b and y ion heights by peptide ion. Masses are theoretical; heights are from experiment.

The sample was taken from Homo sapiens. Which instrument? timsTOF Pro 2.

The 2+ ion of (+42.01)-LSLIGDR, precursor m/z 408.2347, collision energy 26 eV
243.134,230 (b2)
290.146,991 (y2)
347.167,6679 (y3)
356.218,991 (b3)
460.251,9999 (y4)
573.336,3708 (y5)

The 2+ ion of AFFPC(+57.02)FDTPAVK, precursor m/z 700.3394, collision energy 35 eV
219.113,8798 (b2)
366.181,5331 (b3)
414.271,9999 (y4)
515.319,6264 (y5)
630.346,6132 (y6)
777.414,1333 (y7)
937.445,4665 (y8)
1034.498,5600 (y9)

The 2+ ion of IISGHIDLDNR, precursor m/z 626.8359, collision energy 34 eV
289.162,3076 (y2)
371.229,2693 (b4)
404.189,7309 (y3)
508.288,7821 (b5)
517.273,2949 (y4)
621.372,1282 (b6)
632.300,5898 (y5)
745.384,6152 (y6)
882.443,3589 (y7)
939.464,6152 (y8)
964.510,1282 (b9)
1026.496,9999 (y9)
1139.580,4743 (y10)

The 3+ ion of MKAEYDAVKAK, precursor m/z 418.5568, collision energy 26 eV
218.150,7680 (y2)
346.245,8749 (y3)
445.313,8393 (y4)
460.222,9999 (b4)
516.350,6606 (y5)
623.286,7143 (b5)
631.377,5893 (y6)
738.313,6430 (b6)
794.441,1786 (y7)
923.483,3928 (y8)

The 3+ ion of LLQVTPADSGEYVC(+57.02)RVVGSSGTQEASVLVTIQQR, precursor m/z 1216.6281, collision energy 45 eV
355.234,3427 (b3)
431.236,1999 (y3)
454.302,9999 (b4)
555.350,5000 (b5)
645.368,8144 (y5)
723.440,1714 (b7)
744.436,4143 (y6)
857.520,3427 (y7)
1043.621,4284 (y9)
1114.658,1428 (y10)
1139.063,7572 (b22 2+)
1267.613,1714 (b24 2+)
1303.132,4143 (b25 2+)
1346.648,7714 (b26 2+)
1396.182,1714 (b27 2+)
1547.267,3571 (y29 2+)
1597.791,6284 (y30 2+)

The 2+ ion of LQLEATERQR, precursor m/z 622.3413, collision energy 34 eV
242.150,9999 (b2)
355.234,6664 (b3)
484.277,9813 (b4)
656.361,4628 (b6)
760.406,6479 (y6)
889.449,6293 (y7)
941.505,4260 (b8)
1002.533,1852 (y8)
1069.564,8334 (b9)
1130.591,1852 (y9)

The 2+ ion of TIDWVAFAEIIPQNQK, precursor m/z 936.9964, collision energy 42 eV
215.139,1428 (b2)
330.166,3427 (b3)
389.214,381 (y3)
516.245,2348 (b4)
517.273,698 (y4)
614.326,9999 (y5)
615.314,2475 (b5)
686.351,1587 (b6)
727.410,1365 (y6)
833.419,317 (b7)
840.494,1841 (y7)
904.456,1428 (b8)
969.536,1650 (y8)
1033.499,666 (b9)
1040.573,1428 (y9)
1146.583,730 (b10)
1187.642,1523 (y10)
1258.679,1618 (y11)
1259.667,1365 (b11)
1357.747,349 (y12)
1658.854,1460 (y14)